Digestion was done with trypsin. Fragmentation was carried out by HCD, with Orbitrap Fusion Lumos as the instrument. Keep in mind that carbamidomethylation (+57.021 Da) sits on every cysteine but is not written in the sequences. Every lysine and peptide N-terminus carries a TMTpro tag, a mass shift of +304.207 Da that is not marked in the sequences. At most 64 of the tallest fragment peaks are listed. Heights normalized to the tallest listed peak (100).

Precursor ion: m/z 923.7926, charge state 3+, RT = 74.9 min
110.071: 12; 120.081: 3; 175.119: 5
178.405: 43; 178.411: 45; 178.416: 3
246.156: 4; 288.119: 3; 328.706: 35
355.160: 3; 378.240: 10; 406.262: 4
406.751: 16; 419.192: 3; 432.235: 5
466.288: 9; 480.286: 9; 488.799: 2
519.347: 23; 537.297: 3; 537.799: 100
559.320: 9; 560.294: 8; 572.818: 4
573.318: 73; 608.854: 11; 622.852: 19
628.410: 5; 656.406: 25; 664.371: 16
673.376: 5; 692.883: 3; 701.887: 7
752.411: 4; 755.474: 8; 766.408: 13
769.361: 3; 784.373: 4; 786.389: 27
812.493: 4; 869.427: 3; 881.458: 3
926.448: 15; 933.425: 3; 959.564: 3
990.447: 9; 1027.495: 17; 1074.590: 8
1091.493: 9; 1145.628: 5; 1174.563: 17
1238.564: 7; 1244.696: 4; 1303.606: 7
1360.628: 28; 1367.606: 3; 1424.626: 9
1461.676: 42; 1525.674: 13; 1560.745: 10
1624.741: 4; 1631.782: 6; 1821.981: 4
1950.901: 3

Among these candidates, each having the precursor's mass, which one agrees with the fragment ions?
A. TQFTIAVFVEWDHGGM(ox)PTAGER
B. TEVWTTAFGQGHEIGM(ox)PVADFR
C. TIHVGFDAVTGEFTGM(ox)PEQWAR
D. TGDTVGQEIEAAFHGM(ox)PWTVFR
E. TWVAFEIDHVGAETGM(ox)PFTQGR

Which one? C, TIHVGFDAVTGEFTGM(ox)PEQWAR.

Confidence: near certain
Annotation: immonium H (110.071), immonium F (120.081), y1 (175.119), y2 (246.156), TGE internal (288.119), b3(2+) (328.706), PEQ internal (355.160), b4(2+) (378.240), b1 (406.262), b5(2+) (406.751), VGFD internal (419.192), y3 (432.235), b6(2+) (480.286), b2 (519.347), b7(2+) (537.799), y4 (560.294), b8(2+) (573.318), b9(2+) (622.852), a3 (628.410), b3 (656.406), b10-H2O(2+) (664.371), b10(2+) (673.376), b11-H2O(2+) (692.883), b11(2+) (701.887), b4 (755.474), b12(2+) (766.408), y6-NH3 (769.361), y6 (786.389), b5 (812.493), y7-CH4SO (869.427), b14-H2O(2+) (881.458), y8-CH4SO (926.448), y7 (933.425), b6 (959.564), y8 (990.447), y9-CH4SO (1027.495), b7 (1074.590), y9 (1091.493), b8 (1145.628), y10-CH4SO (1174.563), y10 (1238.564), b9 (1244.696), y11-CH4SO (1303.606), y12-CH4SO (1360.628), y11 (1367.606), y12 (1424.626), y13-CH4SO (1461.676), y13 (1525.674), y14-CH4SO (1560.745), y14 (1624.741), y15-CH4SO (1631.782), y18-CH4SO (1950.901)